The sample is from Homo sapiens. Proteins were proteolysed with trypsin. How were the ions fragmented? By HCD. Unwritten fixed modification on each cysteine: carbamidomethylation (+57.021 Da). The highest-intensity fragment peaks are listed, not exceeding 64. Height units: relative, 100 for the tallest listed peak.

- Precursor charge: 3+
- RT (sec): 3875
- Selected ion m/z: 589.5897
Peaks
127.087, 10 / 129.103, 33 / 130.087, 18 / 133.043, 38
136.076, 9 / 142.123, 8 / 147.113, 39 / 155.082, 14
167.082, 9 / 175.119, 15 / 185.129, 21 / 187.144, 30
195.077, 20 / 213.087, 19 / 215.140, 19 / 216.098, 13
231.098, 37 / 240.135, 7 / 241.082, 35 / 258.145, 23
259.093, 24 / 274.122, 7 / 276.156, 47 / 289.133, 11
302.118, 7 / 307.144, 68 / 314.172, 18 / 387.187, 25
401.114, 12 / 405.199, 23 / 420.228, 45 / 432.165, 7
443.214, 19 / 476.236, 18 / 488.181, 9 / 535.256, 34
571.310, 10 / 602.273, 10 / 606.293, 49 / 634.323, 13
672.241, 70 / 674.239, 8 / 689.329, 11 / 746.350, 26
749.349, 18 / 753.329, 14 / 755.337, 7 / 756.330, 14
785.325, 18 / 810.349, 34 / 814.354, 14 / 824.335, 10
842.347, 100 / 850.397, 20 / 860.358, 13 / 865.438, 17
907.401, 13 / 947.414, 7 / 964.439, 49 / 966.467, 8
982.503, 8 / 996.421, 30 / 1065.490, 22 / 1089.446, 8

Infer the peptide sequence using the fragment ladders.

Precursor record: m/z 589.5897 | charge 3+ | neutral mass 1765.747 Da.

y ladder, starting at 19.018 for water plus a proton, read from the C-terminus:
y1 147.113: +128.095 = K
y2 307.144: +160.031 = C(+57.02)
y3 420.228: +113.084 = L/I
y4 535.256: +115.028 = D
y5 606.293: +71.037 = A
y6 753.329: +147.036 = M(+15.99)
y7 810.349: +57.020 = G
y8 907.401: +97.052 = P
Step from the last y ion to MH+: 859.35 = an unassigned stretch

b series, N-terminal residue first, counted from a proton (1.007):
b2 259.093: +258.086 = perhaps E + E
b? 860.358: +601.265 = an unassigned stretch

The steps fix <258.086><601.265>PGM(+15.99)ADLCK, where a mass stands for residues that they leave open. Each L may be isoleucine.

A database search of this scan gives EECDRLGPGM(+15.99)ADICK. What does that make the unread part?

EE accounts for the 258.086 gap (calc. 258.085).
C(+57.02)DRLG accounts for the 601.265 gap (calc. 601.264).
Its calculated mass is 1765.743 Da, and the precursor gives 1765.747.

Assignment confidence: almost certain, 99%
Peak assignments:
127.087 int GP-CO
129.103 y1-H2O
130.087 y1-NH3
133.043 imm(C(cam))
147.113 y1
155.082 int GP
231.098 a2
241.082 b2-H2O
259.093 b2
274.122 int IC
289.133 y2-H2O
302.118 int PGM(+15.99)
307.144 y2
401.114 b3-H2O
420.228 y3
432.165 int CDR
488.181 int PGM(+15.99)AD
535.256 y4
606.293 y5
672.241 b5-H2O
689.329 y6-CH4SO
746.350 y7-CH4SO
753.329 y6
785.325 b6-H2O
810.349 y7
842.347 b7-H2O
860.358 b7
907.401 y8
996.421 b9-H2O